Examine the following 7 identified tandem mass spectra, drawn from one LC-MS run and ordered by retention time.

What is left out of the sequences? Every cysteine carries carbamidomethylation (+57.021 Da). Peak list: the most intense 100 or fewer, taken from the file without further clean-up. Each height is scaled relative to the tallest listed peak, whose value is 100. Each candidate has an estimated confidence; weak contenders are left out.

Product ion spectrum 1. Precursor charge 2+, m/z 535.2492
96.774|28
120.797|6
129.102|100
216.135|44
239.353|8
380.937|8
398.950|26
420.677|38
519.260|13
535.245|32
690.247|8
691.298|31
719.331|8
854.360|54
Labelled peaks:
m/z 519.26: y4
m/z 691.30: y6 +GD
m/z 854.36: y7 +Y
m/z 216.14: b2 +SK
m/z 535.25: parent^2+
Ranked matches:
1) SKYGDETNR	very likely, 90%
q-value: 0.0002
Source protein: Ferrienterobactin receptor (fepA, P05825)
Species: Escherichia coli

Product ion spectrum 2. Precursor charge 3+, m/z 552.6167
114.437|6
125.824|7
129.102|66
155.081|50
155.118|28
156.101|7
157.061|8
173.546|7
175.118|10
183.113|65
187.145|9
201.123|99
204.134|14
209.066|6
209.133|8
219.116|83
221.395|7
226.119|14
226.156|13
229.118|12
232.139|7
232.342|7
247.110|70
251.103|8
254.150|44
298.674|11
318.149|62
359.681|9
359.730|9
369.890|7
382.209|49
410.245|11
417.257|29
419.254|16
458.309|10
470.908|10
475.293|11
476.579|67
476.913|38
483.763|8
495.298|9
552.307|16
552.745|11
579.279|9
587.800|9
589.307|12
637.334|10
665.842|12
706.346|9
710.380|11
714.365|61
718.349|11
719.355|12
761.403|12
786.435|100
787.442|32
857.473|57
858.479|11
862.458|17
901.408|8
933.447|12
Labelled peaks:
m/z 417.26: y3 +NRK
m/z 209.13: y3^2+
m/z 589.31: y5 +GD
m/z 718.35: y6 +E
m/z 359.68: y6^2+
m/z 933.45: y8 +TN
m/z 587.80: y10^2+ +QL
m/z 637.33: y11^2+ +V
m/z 665.84: y12^2+ +G
m/z 714.37: y13^2+ +P
m/z 476.58: y13^3+
m/z 229.12: b2 +EV
m/z 129.10: y1-H2O
m/z 579.28: y10-NH3^2+
m/z 201.12: a2
m/z 254.15: internal VPG
m/z 382.21: internal PGVQ
m/z 476.91: y13^3+ iso1
Ranked matches:
1) EVPGVQLTNEGDNRK	near certain, 99%
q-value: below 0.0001
Source protein: Colicin I receptor (cirA, P17315)
Species: Escherichia coli

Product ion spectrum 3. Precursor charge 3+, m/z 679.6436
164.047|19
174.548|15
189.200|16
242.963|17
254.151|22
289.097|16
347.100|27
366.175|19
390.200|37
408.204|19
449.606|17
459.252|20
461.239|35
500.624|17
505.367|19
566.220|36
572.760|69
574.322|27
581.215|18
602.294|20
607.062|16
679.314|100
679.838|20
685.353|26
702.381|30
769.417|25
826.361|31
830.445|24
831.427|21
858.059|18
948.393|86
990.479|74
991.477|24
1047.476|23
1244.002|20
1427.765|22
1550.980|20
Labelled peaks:
m/z 390.20: y4
m/z 461.24: y5 +A
m/z 574.32: y6 +I
m/z 702.38: y7 +Q
m/z 830.45: y8 +Q
m/z 990.48: y9 +C
m/z 602.29: b5
m/z 948.39: b8 +CAD
m/z 1047.48: b9 +V
m/z 685.35: y7-NH3
m/z 289.10: internal CQ
m/z 991.48: y9 iso1
Ranked matches:
1) KQMDVCADVCQQIAGGEK	very likely, 90%
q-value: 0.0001
Source protein: Phospho-2-dehydro-3-deoxyheptonate aldolase, Phe-sensitive (aroG, P0AB92)
Species: Escherichia coli

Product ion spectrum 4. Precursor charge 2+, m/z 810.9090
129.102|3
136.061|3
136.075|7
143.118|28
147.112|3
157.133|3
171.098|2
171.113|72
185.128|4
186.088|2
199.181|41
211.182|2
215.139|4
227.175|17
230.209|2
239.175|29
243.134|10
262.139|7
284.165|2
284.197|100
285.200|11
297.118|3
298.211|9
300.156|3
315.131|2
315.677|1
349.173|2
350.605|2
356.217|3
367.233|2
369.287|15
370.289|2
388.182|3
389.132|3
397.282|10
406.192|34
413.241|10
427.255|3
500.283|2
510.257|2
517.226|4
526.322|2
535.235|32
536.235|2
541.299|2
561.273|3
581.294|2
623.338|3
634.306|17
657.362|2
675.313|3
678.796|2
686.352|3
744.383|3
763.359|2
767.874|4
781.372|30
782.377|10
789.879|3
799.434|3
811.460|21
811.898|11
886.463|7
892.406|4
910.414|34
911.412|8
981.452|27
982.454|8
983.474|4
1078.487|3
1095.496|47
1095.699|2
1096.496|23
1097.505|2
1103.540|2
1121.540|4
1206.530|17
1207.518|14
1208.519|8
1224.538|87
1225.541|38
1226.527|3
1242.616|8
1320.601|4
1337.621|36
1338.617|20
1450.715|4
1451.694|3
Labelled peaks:
m/z 147.11: y1 +K
m/z 262.14: y2 +D
m/z 349.17: y3 +S
m/z 406.19: y4 +G
m/z 535.24: y5 +E
m/z 634.31: y6 +V
m/z 781.37: y7 +F
m/z 910.41: y8 +E
m/z 981.45: y9 +A
m/z 1095.50: y10 +N
m/z 1224.54: y11 +E
m/z 1337.62: y12 +I
m/z 1450.72: y13 +L
m/z 171.11: b2 +VA
m/z 284.20: b3 +L
m/z 397.28: b4 +I
m/z 526.32: b5 +E
m/z 129.10: y1-H2O
m/z 388.18: y4-H2O
m/z 517.23: y5-H2O
m/z 763.36: y7-H2O
m/z 892.41: y8-H2O
m/z 1206.53: y11-H2O
m/z 1207.52: y11-NH3
m/z 1320.60: y12-NH3
m/z 623.34: b6-NH3
m/z 143.12: a2
m/z 369.29: a4
m/z 157.13: internal AL-CO
m/z 185.13: internal AL
m/z 186.09: internal NA
m/z 199.18: internal LI-CO
m/z 215.14: internal IE-CO
m/z 227.18: internal LI
m/z 243.13: internal IE
m/z 297.12: internal ENA-H2O
m/z 298.21: internal ALI
m/z 315.13: internal ENA
m/z 356.22: internal LIE
m/z 389.13: internal EGSD
m/z 427.26: internal ALIE
m/z 285.20: b3 iso1
m/z 370.29: a4 iso1
m/z 536.24: y5 iso1
m/z 782.38: y7 iso1
m/z 911.41: y8 iso1
m/z 982.45: y9 iso1
m/z 1096.50: y10 iso1
m/z 1097.51: y10 iso2
m/z 1208.52: y11-NH3 iso1
m/z 1225.54: y11 iso1
m/z 1338.62: y12 iso1
Ranked matches:
1) VALIENAEFVEGSDK	near certain, 99%
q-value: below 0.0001
Source protein: Methionine--tRNA ligase (metG, Q8X7E7)
Species: Escherichia coli
Probably co-isolated: SNQNTCINQMPCVSLGEPVER (3+), giving y4 500.28, y7 799.43, y8 886.46, y11 1242.62

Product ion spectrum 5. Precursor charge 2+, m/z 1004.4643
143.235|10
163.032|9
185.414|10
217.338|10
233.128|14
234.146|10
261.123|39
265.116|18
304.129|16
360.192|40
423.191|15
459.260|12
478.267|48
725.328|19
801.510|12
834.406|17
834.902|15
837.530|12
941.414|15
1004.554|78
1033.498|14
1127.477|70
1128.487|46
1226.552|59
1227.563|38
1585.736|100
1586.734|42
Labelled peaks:
m/z 234.15: y2 +SK
m/z 478.27: y4 +PF
m/z 725.33: y6 +SC
m/z 941.41: y8 +SE
m/z 1127.48: y9 +W
m/z 1226.55: y10 +V
m/z 1585.74: y13 +PYV
m/z 423.19: b4
m/z 304.13: b3-H2O
m/z 233.13: internal PY-CO
m/z 261.12: internal PY
m/z 360.19: internal PYV
m/z 459.26: internal PYVV
m/z 1128.49: y9 iso1
m/z 1227.56: y10 iso1
m/z 1586.73: y13 iso1
Ranked matches:
1) ASYTPYVVWSESCPFSK	very likely, 90%
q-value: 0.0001
Source protein: Mating pair stabilization protein TraN (traN, P24082)
Species: Escherichia coli

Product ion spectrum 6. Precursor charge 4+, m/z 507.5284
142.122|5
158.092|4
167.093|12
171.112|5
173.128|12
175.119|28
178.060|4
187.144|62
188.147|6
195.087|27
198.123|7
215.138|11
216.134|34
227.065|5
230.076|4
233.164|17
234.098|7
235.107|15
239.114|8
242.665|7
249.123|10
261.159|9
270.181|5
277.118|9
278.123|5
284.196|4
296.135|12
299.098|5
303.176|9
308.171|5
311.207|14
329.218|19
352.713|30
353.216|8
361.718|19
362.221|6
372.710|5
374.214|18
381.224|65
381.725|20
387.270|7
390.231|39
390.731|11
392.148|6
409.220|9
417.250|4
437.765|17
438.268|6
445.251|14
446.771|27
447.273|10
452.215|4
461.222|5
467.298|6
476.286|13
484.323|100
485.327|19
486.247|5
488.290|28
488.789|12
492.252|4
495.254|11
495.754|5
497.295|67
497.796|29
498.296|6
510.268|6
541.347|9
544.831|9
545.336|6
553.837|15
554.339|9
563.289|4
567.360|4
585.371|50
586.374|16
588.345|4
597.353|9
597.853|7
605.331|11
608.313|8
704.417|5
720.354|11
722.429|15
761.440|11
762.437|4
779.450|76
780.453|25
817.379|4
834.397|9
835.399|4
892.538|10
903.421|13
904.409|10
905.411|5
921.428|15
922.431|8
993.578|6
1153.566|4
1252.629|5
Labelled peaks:
m/z 175.12: y1 +R
m/z 387.27: y3 +LV
m/z 484.32: y4 +P
m/z 242.67: y4^2+
m/z 585.37: y5 +T
m/z 722.43: y6 +H
m/z 361.72: y6^2+
m/z 779.45: y7 +G
m/z 390.23: y7^2+
m/z 892.54: y8 +I
m/z 446.77: y8^2+
m/z 993.58: y9 +T
m/z 497.30: y9^2+
m/z 553.84: y10^2+ +L
m/z 597.35: y11^2+ +S
m/z 216.13: b2 +SK
m/z 329.22: b3 +I
m/z 476.29: b4 +F
m/z 605.33: b5 +E
m/z 720.35: b6 +D
m/z 834.40: b7 +N
m/z 921.43: b8 +S
m/z 461.22: b8^2+
m/z 158.09: y1-NH3
m/z 467.30: y4-NH3
m/z 567.36: y5-H2O
m/z 704.42: y6-H2O
m/z 352.71: y6-H2O^2+
m/z 761.44: y7-H2O
m/z 381.22: y7-H2O^2+
m/z 437.77: y8-H2O^2+
m/z 488.29: y9-H2O^2+
m/z 544.83: y10-H2O^2+
m/z 588.35: y11-H2O^2+
m/z 198.12: b2-H2O
m/z 311.21: b3-H2O
m/z 817.38: b7-NH3
m/z 903.42: b8-H2O
m/z 904.41: b8-NH3
m/z 452.22: b8-H2O^2+
m/z 167.09: internal GH-CO
m/z 171.11: internal IG
m/z 187.14: internal LT-CO
m/z 195.09: internal GH
m/z 215.14: internal LT
m/z 230.08: internal DN
m/z 233.16: internal IF-CO
m/z 239.11: internal HT
m/z 249.12: internal FE-CO
m/z 261.16: internal IF
m/z 277.12: internal FE
m/z 278.12: internal GHT-H2O
m/z 296.14: internal GHT
m/z 308.17: internal IGH
m/z 392.15: internal FED
m/z 409.22: internal TIGH
m/z 188.15: internal LT-CO iso1
m/z 353.22: y6-H2O^2+ iso1
m/z 362.22: y6^2+ iso1
m/z 381.73: y7-H2O^2+ iso1
m/z 390.73: y7^2+ iso1
m/z 438.27: y8-H2O^2+ iso1
m/z 447.27: y8^2+ iso1
m/z 485.33: y4 iso1
m/z 488.79: y9-H2O^2+ iso1
m/z 497.80: y9^2+ iso1
m/z 498.30: y9^2+ iso2
m/z 545.34: y10-H2O^2+ iso1
m/z 554.34: y10^2+ iso1
m/z 586.37: y5 iso1
m/z 597.85: y11^2+ iso1
m/z 762.44: y7-H2O iso1
m/z 780.45: y7 iso1
m/z 835.40: b7 iso1
m/z 905.41: b8-NH3 iso1
m/z 922.43: b8 iso1
Ranked matches:
1) SKIFEDNSLTIGHTPLVR	near certain, 99%
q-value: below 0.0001
Source protein: Cysteine synthase A (cysK, P0ABK6)
Species: Escherichia coli

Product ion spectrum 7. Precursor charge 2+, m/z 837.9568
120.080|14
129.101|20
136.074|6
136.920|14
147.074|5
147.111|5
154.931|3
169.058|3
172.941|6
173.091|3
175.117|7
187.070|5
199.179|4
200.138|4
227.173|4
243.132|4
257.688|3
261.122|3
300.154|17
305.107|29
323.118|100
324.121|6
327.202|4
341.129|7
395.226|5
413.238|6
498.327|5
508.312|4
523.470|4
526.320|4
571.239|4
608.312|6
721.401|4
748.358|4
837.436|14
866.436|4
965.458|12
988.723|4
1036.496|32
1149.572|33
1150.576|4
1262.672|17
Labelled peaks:
m/z 175.12: y1 +R
m/z 608.31: y6
m/z 721.40: y7 +I
m/z 965.46: y9 +DE
m/z 1036.50: y10 +A
m/z 1149.57: y11 +I
m/z 1262.67: y12 +L
m/z 187.07: b2 +EG
m/z 300.15: b3 +I
m/z 413.24: b4 +L
m/z 526.32: b5 +L
m/z 169.06: b2-H2O
m/z 395.23: b4-H2O
m/z 508.31: b5-H2O
m/z 498.33: a5
m/z 173.09: internal AT
m/z 199.18: internal IL-CO
m/z 227.17: internal IL
m/z 243.13: internal EI
m/z 120.08: imm. F
m/z 1150.58: y11 iso1
Ranked matches:
1) EGILLIADEIATGFGR	near certain, 99%
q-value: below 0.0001
Source protein: Adenosylmethionine-8-amino-7-oxononanoate aminotransferase (bioA, P12995)
Species: Escherichia coli

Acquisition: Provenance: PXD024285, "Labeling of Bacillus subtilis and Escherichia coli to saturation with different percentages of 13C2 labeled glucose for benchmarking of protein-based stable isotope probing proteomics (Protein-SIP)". Organisms in this study: Escherichia coli and Bacillus subtilis subsp. subtilis 6051-HGW. Benchmark for protein-based stable isotope probing: Escherichia coli and Bacillus subtilis pure cultures were grown to saturation labeling with glucose in which 0 to 10% was replaced by single-carbon labeled 13C2 glucose (eight levels, triplicate cultures). Proteomes were measured to test algorithms estimating 13C content of peptides. Cell pellets lysed in SDS/DTT buffer at 95 °C, FASP tryptic digestion; 400-800 ng peptides on C18 precolumn and 50 cm PepMap C18 column, 140 min gradient, Q Exactive Plus, MS1 resolution 70,000, data-dependent MS/MS. The protein sample was treated with trypsin for digestion. Acquisition details: instrument Q Exactive Plus, fragmentation HCD.